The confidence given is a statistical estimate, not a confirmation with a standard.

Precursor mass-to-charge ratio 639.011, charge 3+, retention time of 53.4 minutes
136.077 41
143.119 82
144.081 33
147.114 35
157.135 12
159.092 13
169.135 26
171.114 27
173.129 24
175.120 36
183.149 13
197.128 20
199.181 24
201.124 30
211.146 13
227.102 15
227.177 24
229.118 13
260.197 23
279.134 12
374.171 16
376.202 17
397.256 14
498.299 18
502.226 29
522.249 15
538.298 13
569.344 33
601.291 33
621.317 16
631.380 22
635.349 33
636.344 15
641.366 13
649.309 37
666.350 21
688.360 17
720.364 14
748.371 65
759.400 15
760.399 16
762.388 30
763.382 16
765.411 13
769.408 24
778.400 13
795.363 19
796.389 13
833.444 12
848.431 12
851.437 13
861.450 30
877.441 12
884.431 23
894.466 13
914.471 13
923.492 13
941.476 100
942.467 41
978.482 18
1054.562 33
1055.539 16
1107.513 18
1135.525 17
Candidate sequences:
1. VPEFQFLIGDEAATHLK | 99%
Mods: none
Calculated monoisotopic mass: 1913.9887 Da
Share of listed intensity explained: 37%
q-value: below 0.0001
Protein's organism: Homo sapiens
Residues whose order the peaks leave open: V1-P2, E3-Q5, E11-A12
Assigned peaks:
136.077 41 ?
143.119 82 ?
144.081 33 ?
147.114 35 y1+
157.135 12 ?
159.092 13 ?
169.135 26 a2+
171.114 27 ?
173.129 24 ?
175.120 36 ?
183.149 13 ?
197.128 20 b2+
199.181 24 ?
201.124 30 ?
211.146 13 ?
227.102 15 ?
227.177 24 ?
229.118 13 ?
260.197 23 y2+
279.134 12 ?
374.171 16 int(PEF)
376.202 17 y7-H2O++
397.256 14 y3+
498.299 18 y4+
502.226 29 int(PEFQ)
522.249 15 ?
538.298 13 ?
569.344 33 y5+
601.291 33 b5+
621.317 16 ?
631.380 22 ?
635.349 33 ?
636.344 15 ?
641.366 13 ?
649.309 37 ?
666.350 21 ?
688.360 17 ?
720.364 14 ?
748.371 65 b6+
759.400 15 ?
760.399 16 ?
762.388 30 ?
763.382 16 ?
765.411 13 ?
769.408 24 y7+
778.400 13 ?
795.363 19 ?
796.389 13 ?
833.444 12 ?
848.431 12 ?
851.437 13 y15-NH3++
861.450 30 b7+
877.441 12 ?
884.431 23 y8+
894.466 13 ?
914.471 13 ?
923.492 13 ?
941.476 100 y9+
942.467 41 ?
978.482 18 ?
1054.562 33 y10+
1055.539 16 ?
1107.513 18 ?
1135.525 17 ?

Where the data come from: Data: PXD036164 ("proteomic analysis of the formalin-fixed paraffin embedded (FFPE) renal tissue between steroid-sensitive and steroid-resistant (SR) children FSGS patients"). organism=Homo sapiens. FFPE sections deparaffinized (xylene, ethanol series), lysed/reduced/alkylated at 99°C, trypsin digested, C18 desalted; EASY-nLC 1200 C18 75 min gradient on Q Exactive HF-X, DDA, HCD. Sample conditions: material: kidney biopsy, formalin-fixed paraffin-embedded; clinical group: focal segmental glomerulosclerosis (children). The peptides come from proteins digested with trypsin. The spectra were recorded with HCD fragmentation.